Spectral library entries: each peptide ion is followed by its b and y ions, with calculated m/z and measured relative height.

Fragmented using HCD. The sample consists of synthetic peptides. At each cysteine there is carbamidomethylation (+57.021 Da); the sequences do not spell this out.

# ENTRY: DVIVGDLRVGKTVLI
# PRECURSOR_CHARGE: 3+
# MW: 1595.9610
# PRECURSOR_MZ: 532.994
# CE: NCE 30
Peak,Product m/z,I(rel),assignment
1,132.102,4,y1
2,215.103,51,b2
3,245.186,13,y2
4,328.187,19,b3
5,427.255,1,b4
6,443.298,2,y8(2+)
7,499.840,27,y9(2+)
8,557.353,3,y10(2+)
9,576.840,2,b11(2+)
10,585.864,64,y11(2+)
11,635.398,100,y12(2+)
12,691.940,100,y13(2+)
13,998.672,2,y9
14,1170.720,4,y11

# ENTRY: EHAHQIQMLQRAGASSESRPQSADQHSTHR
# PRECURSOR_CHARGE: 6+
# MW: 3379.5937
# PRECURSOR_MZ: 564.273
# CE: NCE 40
Peak,Product m/z,I(rel),assignment
1,159.073,8,b4(3+)
2,175.119,73,y1
3,267.109,24,b2
4,302.135,18,b5(2+)
5,312.178,19,y2
6,319.162,20,y5(2+)
7,338.146,24,b3
8,383.191,10,y6(2+)
9,413.226,31,y3
10,422.707,7,b7(2+)
11,475.205,21,b4
12,500.258,100,y4
13,603.263,19,b5
14,632.295,9,y11(2+)
15,637.316,20,y5
16,716.347,13,b6
17,753.861,8,y13(2+)
18,765.375,25,y6
19,846.406,8,y23(3+)
20,905.415,7,y16(2+)
21,951.439,20,y8

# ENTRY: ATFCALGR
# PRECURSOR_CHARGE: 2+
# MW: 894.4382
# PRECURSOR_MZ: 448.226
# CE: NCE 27
Peak,Product m/z,I(rel),assignment
1,173.092,26,b2
2,175.119,3,y1
3,232.140,15,y2
4,288.650,8,y5(2+)
5,320.160,1,b3
6,345.224,19,y3
7,362.184,45,y6(2+)
8,412.708,7,y7(2+)
9,416.262,69,y4
10,480.191,1,b4
11,551.228,1,b5
12,576.292,100,y5
13,723.361,81,y6
14,824.408,4,y7

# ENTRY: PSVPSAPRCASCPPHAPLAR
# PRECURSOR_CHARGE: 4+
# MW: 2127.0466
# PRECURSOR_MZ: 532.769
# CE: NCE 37
Peak,Product m/z,I(rel),assignment
1,175.119,25,y1
2,185.092,55,b2
3,246.156,5,y2
4,284.160,5,b3
5,332.698,11,y6(2+)
6,381.224,14,y7(2+)
7,429.751,32,y8(2+)
8,456.293,54,y4
9,527.330,48,y5
10,554.277,5,y15(3+)
11,583.287,8,y16(3+)
12,588.801,4,y11(2+)
13,615.638,100,y17(3+)
14,648.661,5,y18(3+)
15,664.389,30,y6
16,668.816,4,y12(2+)
17,761.442,56,y7
18,795.393,10,y14(2+)
19,830.912,9,y15(2+)
20,858.494,27,y8
21,874.428,25,y16(2+)
22,922.954,52,y17(2+)
23,1018.525,4,y9

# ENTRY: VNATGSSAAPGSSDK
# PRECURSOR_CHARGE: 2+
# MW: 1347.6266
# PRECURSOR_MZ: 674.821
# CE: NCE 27
Peak,Product m/z,I(rel),assignment
1,214.119,49,b2
2,285.156,41,b3
3,386.203,16,b4
4,568.265,10,y13(2+)
5,590.278,100,y6
6,617.289,6,b7
7,661.315,29,y7
8,688.326,6,b8
9,732.352,28,y8
10,759.363,10,b9
11,819.384,33,y9
12,906.416,22,y10
13,963.438,73,y11
14,1064.485,55,y12
15,1135.523,40,y13

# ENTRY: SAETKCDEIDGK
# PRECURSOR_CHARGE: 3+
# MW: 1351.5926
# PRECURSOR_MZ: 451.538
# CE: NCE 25
Peak,Product m/z,I(rel),assignment
1,147.113,25,y1
2,159.076,54,b2
3,204.134,32,y2
4,288.119,9,b3
5,319.161,16,y3
6,432.245,12,y4
7,482.724,14,y8(2+)
8,533.248,54,y9(2+)
9,561.288,8,y5
10,597.769,100,y10(2+)
11,633.288,48,y11(2+)
12,676.315,6,y6
13,836.345,18,y7
14,921.362,4,b8
15,964.440,3,y8
16,1065.488,3,y9

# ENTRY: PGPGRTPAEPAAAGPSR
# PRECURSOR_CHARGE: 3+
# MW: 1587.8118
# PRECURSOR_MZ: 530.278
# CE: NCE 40
Peak,Product m/z,I(rel),assignment
1,155.081,66,b2
2,175.119,49,y1
3,233.132,5,b5(2+)
4,252.134,9,b3
5,283.656,5,b6(2+)
6,309.156,6,b4
7,359.204,15,y3
8,363.698,26,y8(2+)
9,367.701,13,b8(2+)
10,416.225,56,y4
11,432.222,29,b9(2+)
12,465.257,6,b5
13,480.749,25,b10(2+)
14,487.262,73,y5
15,516.267,9,b11(2+)
16,551.786,7,b12(2+)
17,558.299,96,y6
18,566.305,11,b6
19,629.337,72,y7
20,669.350,8,y14(2+)
21,717.876,57,y15(2+)
22,726.389,100,y8
23,734.394,25,b8
24,746.387,100,y16(2+)
25,855.432,8,y9
26,863.437,76,b9
27,1023.522,16,y11
28,1124.569,6,y12

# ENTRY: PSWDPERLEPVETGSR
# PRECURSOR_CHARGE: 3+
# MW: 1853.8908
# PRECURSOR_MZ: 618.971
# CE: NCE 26
Peak,Product m/z,I(rel),assignment
1,175.119,5,y1
2,185.092,37,b2
3,319.172,1,y3
4,371.171,6,b3
5,373.196,22,y7(2+)
6,420.220,8,y4
7,434.701,2,b7(2+)
8,486.198,31,b4
9,491.243,3,b8(2+)
10,549.263,11,y5
11,555.764,33,b9(2+)
12,572.309,6,y10(2+)
13,604.291,6,b10(2+)
14,636.831,2,y11(2+)
15,648.331,6,y6
16,653.825,3,b11(2+)
17,685.357,100,y12(2+)
18,718.346,3,b12(2+)
19,742.871,25,y13(2+)
20,745.384,27,y7
21,835.910,58,y14(2+)
22,879.426,55,y15(2+)
23,1110.521,5,b9

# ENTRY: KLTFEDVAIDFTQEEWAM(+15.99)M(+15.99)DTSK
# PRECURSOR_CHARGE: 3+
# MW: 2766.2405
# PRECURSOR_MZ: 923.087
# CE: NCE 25
Peak,Product m/z,I(rel),assignment
1,147.113,14,y1
2,234.145,24,y2
3,450.219,15,y4
4,501.207,22,y8(2+)
5,597.255,25,y5
6,690.856,17,b12(2+)
7,694.279,13,y11(2+)
8,734.372,14,b6
9,744.290,66,y6
10,744.803,14,y12(2+)
11,815.327,100,y7
12,819.406,18,b14(2+)
13,904.477,80,b8
14,1001.407,80,y8
15,1017.562,61,b9
16,1130.449,65,y9
17,1132.589,69,b10
18,1259.492,52,y10
19,1279.657,31,b11
20,1380.705,35,b12
21,1387.550,17,y11
22,1508.763,11,b13
23,1637.806,18,b14
24,1766.848,16,b15

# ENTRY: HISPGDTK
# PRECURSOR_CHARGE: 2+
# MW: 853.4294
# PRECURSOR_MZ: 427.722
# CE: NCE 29
Peak,Product m/z,I(rel),assignment
1,147.113,53,y1
2,248.160,91,y2
3,251.150,84,b2
4,338.182,14,b3
5,517.262,42,y5
6,604.294,100,y6
7,607.283,19,b6
8,717.378,21,y7

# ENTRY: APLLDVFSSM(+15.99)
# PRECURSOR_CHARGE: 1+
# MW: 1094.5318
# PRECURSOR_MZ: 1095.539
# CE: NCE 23
Peak,Product m/z,I(rel),assignment
1,166.053,1,y1
2,169.097,1,b2
3,253.085,4,y2
4,282.181,3,b3
5,340.117,6,y3
6,395.265,5,b4
7,487.186,17,y4
8,510.292,24,b5
9,586.254,16,y5
10,609.361,99,b6
11,701.281,15,y6
12,756.429,100,b7
13,814.365,16,y7
14,843.461,50,b8
15,927.449,5,y8
16,930.493,32,b9
17,1024.502,5,y9

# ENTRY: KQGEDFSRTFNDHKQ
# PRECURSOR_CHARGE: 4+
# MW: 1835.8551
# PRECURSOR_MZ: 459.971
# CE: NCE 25
Peak,Product m/z,I(rel),assignment
1,147.076,17,y1
2,206.619,22,y3(2+)
3,257.161,4,b2
4,264.132,9,y4(2+)
5,275.171,10,y2
6,279.630,2,b5(2+)
7,314.182,2,b3
8,321.154,4,y5(2+)
9,353.164,1,b6(2+)
10,378.188,2,y9(3+)
11,412.230,15,y3
12,427.211,100,y10(3+)
13,443.225,6,b4
14,445.212,5,y7(2+)
15,465.553,14,y11(3+)
16,474.730,2,b8(2+)
17,508.567,1,y12(3+)
18,521.571,8,b13(3+)
19,523.262,4,y8(2+)
20,525.254,7,b9(2+)
21,527.257,9,y4
22,527.574,39,y13(3+)
23,558.252,63,b5
24,564.269,83,b14(3+)
25,566.778,33,y9(2+)
26,570.261,72,y14(3+)
27,598.788,13,b10(2+)
28,640.313,13,y10(2+)
29,641.300,7,y5
30,655.810,7,b11(2+)
31,697.826,18,y11(2+)
32,705.320,4,b6
33,713.323,15,b12(2+)
34,762.347,2,y12(2+)
35,781.853,4,b13(2+)
36,790.858,6,y13(2+)

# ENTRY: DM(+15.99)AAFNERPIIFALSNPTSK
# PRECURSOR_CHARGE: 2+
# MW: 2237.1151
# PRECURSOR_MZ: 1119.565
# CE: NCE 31
Peak,Product m/z,I(rel),assignment
1,147.113,9,y1
2,234.145,31,y2
3,263.070,9,b2
4,334.107,13,b3
5,335.193,8,y3
6,405.144,11,b4
7,432.245,100,y4
8,546.288,16,y5
9,633.320,20,y6
10,637.814,11,b11(2+)
11,746.404,10,y7
12,746.866,14,b13(2+)
13,951.399,10,b8
14,964.510,12,y9
15,1062.051,10,y19(2+)
16,1274.620,11,b11
17,1492.725,6,b13
18,1605.809,10,b14
19,1806.884,9,b16